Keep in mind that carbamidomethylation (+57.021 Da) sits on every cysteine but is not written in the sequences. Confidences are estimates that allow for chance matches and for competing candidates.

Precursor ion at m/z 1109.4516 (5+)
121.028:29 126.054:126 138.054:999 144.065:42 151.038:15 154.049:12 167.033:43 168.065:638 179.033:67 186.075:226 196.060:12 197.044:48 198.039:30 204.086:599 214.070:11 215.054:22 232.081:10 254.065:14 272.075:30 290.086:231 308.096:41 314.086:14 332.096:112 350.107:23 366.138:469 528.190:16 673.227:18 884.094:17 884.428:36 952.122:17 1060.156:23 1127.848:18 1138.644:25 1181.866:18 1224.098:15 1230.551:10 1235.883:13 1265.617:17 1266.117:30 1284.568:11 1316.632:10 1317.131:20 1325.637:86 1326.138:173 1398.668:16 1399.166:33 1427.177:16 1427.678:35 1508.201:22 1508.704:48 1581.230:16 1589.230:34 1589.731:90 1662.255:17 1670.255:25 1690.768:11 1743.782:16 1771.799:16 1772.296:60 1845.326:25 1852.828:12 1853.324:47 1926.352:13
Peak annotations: -
Sequences that fit: no confident match

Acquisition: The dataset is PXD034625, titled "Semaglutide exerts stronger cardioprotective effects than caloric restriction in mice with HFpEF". Sample from Mus musculus. Experimental condition: material: blood plasma. Digestion was done with trypsin. Fragmentation technique: HCD.